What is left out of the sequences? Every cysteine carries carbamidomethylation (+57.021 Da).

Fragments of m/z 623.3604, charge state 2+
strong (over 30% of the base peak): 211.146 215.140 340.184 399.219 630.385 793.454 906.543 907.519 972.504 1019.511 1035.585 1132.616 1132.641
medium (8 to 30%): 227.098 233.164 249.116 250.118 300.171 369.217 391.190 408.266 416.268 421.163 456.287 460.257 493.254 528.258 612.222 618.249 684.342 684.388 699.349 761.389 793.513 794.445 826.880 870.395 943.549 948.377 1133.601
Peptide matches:
  LPEIYTILQR, very high
Mods: none | Molecular formula: C58H96N14O16 | Theoretical neutral mass: 1244.7129 Da | Bonds covered: 7 of 9 | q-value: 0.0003 | Neutral mass: 1244.706 Da
Fragment matches: 211.146 -> b(2); 215.140 -> int TI; 340.184 -> b(3); 416.268 -> y(3); 630.385 -> y(5); 793.454 -> y(6); 906.543 -> y(7); 943.549 -> b(8); 1035.585 -> y(8); 1132.641 -> y(9)

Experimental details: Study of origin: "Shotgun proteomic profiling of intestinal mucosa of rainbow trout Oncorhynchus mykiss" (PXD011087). Taxon: Oncorhynchus mykiss. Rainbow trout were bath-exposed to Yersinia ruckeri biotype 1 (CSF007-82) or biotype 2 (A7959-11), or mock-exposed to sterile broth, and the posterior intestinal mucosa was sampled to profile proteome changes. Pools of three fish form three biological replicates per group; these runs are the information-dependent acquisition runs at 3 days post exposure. The sample: material: posterior intestinal mucosa; treatment: mock exposure (sterile tryptic soya broth); time: 3 days post exposure; extract: FASP tryptic digest. The digest was prepared with trypsin. MS/MS acquired on TripleTOF 5600.